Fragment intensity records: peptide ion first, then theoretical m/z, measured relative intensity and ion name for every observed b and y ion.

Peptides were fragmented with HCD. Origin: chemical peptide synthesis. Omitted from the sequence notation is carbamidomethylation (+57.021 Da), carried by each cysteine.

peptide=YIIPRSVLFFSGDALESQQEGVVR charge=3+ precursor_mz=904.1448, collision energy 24
[175.119, 25] y1;
[274.187, 30] y2;
[277.155, 40] b2;
[373.256, 7] y3;
[390.239, 13] b3;
[408.222, 3] y7 2+;
[430.277, 36] y4;
[451.738, 4] y8 2+;
[516.259, 5] y9 2+;
[545.326, 2] b9 2+;
[559.320, 28] y5;
[572.801, 14] y10 2+;
[608.320, 3] y11 2+;
[618.861, 6] b10 2+;
[662.377, 7] b11 2+;
[687.378, 36] y6;
[694.344, 5] y13 2+;
[737.860, 3] y14 2+;
[748.401, 35] b13 2+;
[783.919, 59] b14 2+;
[815.437, 28] y7;
[829.493, 9] b7;
[840.461, 20] b15 2+;
[902.469, 100] y8;
[904.983, 83] b16 2+;
[942.577, 23] b8;
[948.499, 5] b17 2+;
[1012.528, 4] b18 2+;
[1031.512, 97] y9;
[1076.557, 6] b19 2+;
[1089.646, 27] b9;
[1141.079, 8] b20 2+;
[1144.596, 33] y10;
[1161.098, 18] y21 2+;
[1169.589, 5] b21 2+;
[1215.633, 10] y11;
[1217.640, 9] y22 2+;
[1236.714, 19] b10;
[1323.746, 8] b11;
[1330.660, 4] y12;
[1380.767, 4] b12;
[1387.681, 6] y13;
[1474.713, 6] y14;
[1495.794, 7] b13;
[1566.832, 11] b14;
[1679.916, 4] b15

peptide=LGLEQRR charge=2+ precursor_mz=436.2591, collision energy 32
[171.113, 30] b2;
[175.119, 100] y1;
[284.197, 7] b3;
[294.664, 4] y4 2+;
[351.206, 22] y5 2+;
[379.717, 54] y6 2+;
[459.279, 8] y3;
[588.321, 7] y4;
[697.399, 23] b6;
[758.427, 5] y6

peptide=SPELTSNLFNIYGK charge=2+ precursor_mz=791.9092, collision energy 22
[147.113, 4] y1;
[185.092, 17] b2;
[204.134, 38] y2;
[314.135, 51] b3;
[367.198, 57] y3;
[427.219, 46] b4;
[480.282, 13] y4;
[528.266, 33] b5;
[594.325, 23] y5;
[615.298, 5] b6;
[635.346, 1] y11 2+;
[699.867, 10] y12 2+;
[729.341, 7] b7;
[741.393, 35] y6;
[748.393, 31] y13 2+;
[842.425, 16] b8;
[854.477, 19] y7;
[968.520, 25] y8;
[989.494, 10] b9;
[1055.552, 65] y9;
[1103.537, 7] b10;
[1156.600, 100] y10;
[1216.621, 28] b11;
[1269.684, 30] y11;
[1379.684, 16] b12;
[1398.726, 15] y12;
[1436.706, 2] b13

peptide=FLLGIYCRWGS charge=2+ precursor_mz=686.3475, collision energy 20
[163.071, 1] y2;
[261.160, 75] b2;
[349.151, 5] y3;
[374.244, 25] b3;
[431.265, 31] b4;
[471.219, 2] y7 2+;
[499.729, 1] y8 2+;
[505.252, 10] y4;
[512.276, 2] b8 2+;
[544.349, 35] b5;
[556.271, 87] y9 2+;
[605.315, 13] b9 2+;
[612.813, 6] y10 2+;
[633.826, 14] b10 2+;
[665.282, 26] y5;
[707.413, 9] b6;
[828.346, 100] y6;
[867.443, 3] b7;
[941.430, 16] y7;
[998.451, 76] y8;
[1023.544, 7] b8;
[1111.535, 46] y9;
[1224.619, 1] y10

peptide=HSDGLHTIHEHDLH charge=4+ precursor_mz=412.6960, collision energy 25
[156.077, 77] y1;
[225.098, 8] b2;
[261.127, 28] y4 2+;
[269.161, 48] y2;
[324.148, 25] b6 2+;
[325.648, 16] y5 2+;
[333.498, 16] b9 3+;
[340.125, 16] b3;
[374.672, 16] b7 2+;
[376.512, 9] b10 3+;
[380.184, 51] y9 3+;
[384.188, 21] y3;
[394.178, 27] y6 2+;
[397.147, 30] b4;
[422.199, 17] b11 3+;
[431.214, 9] b8 2+;
[436.886, 32] y11 3+;
[450.720, 12] y7 2+;
[460.541, 100] b12 3+;
[475.229, 5] y12 3+;
[498.236, 32] b13 3+;
[499.744, 25] b9 2+;
[501.244, 67] y8 2+;
[504.239, 63] y13 3+;
[510.231, 48] b5;
[521.247, 30] y4;
[564.265, 13] b10 2+;
[569.773, 26] y9 2+;
[650.289, 11] y5;
[654.826, 4] y11 2+;
[690.308, 9] b12 2+;
[787.348, 6] y6;
[861.421, 10] b8

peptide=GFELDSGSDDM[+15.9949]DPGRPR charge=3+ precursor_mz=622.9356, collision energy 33
[175.119, 2] y1;
[205.097, 47] b2;
[272.172, 8] y2;
[291.677, 61] y5 2+;
[334.140, 23] b3;
[422.708, 15] y7 2+;
[480.222, 10] y8 2+;
[537.735, 3] y9 2+;
[581.251, 5] y10 2+;
[582.347, 100] y5;
[609.762, 12] y11 2+;
[653.278, 31] y12 2+;
[697.374, 1] y6;
[710.792, 34] y13 2+;
[767.334, 23] y14 2+;
[831.855, 12] y15 2+

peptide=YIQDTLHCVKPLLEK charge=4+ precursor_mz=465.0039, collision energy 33
[147.113, 49] y1;
[276.155, 26] y2;
[277.155, 10] b2;
[300.192, 38] y5 2+;
[364.239, 3] y6 2+;
[375.215, 9] y9 3+;
[389.239, 33] y3;
[412.909, 23] y10 3+;
[484.934, 4] y12 3+;
[493.789, 25] y8 2+;
[502.324, 19] y4;
[562.318, 69] y9 2+;
[599.376, 100] y5;
[618.860, 16] y10 2+;
[669.384, 11] y11 2+;
[726.898, 18] y12 2+;
[790.927, 2] y13 2+;
[791.427, 7] b13 2+;
[826.540, 8] y7;
[986.570, 17] y8;
[1123.629, 3] y9

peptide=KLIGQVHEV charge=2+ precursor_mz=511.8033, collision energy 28
[118.086, 2] y1;
[242.186, 23] b2;
[247.129, 8] y2;
[355.270, 20] b3;
[384.188, 48] y3;
[388.742, 49] b7 2+;
[391.214, 2] y7 2+;
[412.292, 1] b4;
[447.756, 1] y8 2+;
[453.264, 87] b8 2+;
[483.256, 14] y4;
[540.350, 5] b5;
[611.315, 4] y5;
[639.419, 21] b6;
[668.336, 60] y6;
[776.478, 30] b7;
[781.420, 100] y7;
[894.504, 51] y8;
[905.520, 2] b8

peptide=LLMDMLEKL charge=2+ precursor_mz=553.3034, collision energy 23
[132.102, 3] y1;
[227.175, 41] b2;
[260.197, 8] y2;
[358.216, 2] b3;
[389.239, 3] y3;
[440.219, 7] y7 2+;
[473.243, 3] b4;
[487.756, 3] b8 2+;
[496.761, 2] y8 2+;
[502.324, 4] y4;
[604.283, 2] b5;
[633.364, 6] y5;
[717.367, 3] b6;
[748.391, 20] y6;
[846.410, 6] b7;
[879.431, 100] y7;
[974.505, 5] b8;
[992.516, 15] y8

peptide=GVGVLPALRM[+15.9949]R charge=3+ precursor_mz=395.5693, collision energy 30
[157.097, 32] b2;
[175.119, 12] y1;
[214.119, 5] b3;
[380.218, 21] y6 2+;
[426.271, 1] b5;
[436.760, 18] y7 2+;
[486.295, 8] y8 2+;
[505.794, 3] b10 2+;
[514.805, 100] y9 2+;
[759.429, 7] y6;
[872.513, 1] y7

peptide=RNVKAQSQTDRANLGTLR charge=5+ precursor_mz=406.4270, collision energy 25
[175.119, 21] y1;
[195.129, 2] y3 2+;
[271.151, 2] b2;
[285.180, 2] b5 2+;
[288.203, 16] y2;
[349.209, 5] b6 2+;
[370.220, 7] b3;
[372.876, 3] y10 3+;
[389.251, 26] y3;
[392.725, 9] b7 2+;
[446.272, 22] y4;
[450.772, 3] y8 2+;
[452.576, 6] b12 3+;
[456.754, 3] b8 2+;
[487.259, 4] y13 3+;
[490.590, 100] b13 3+;
[508.286, 10] y9 2+;
[528.285, 6] b14 3+;
[547.292, 4] b15 3+;
[558.810, 25] y10 2+;
[569.352, 4] b5;
[735.382, 3] b13 2+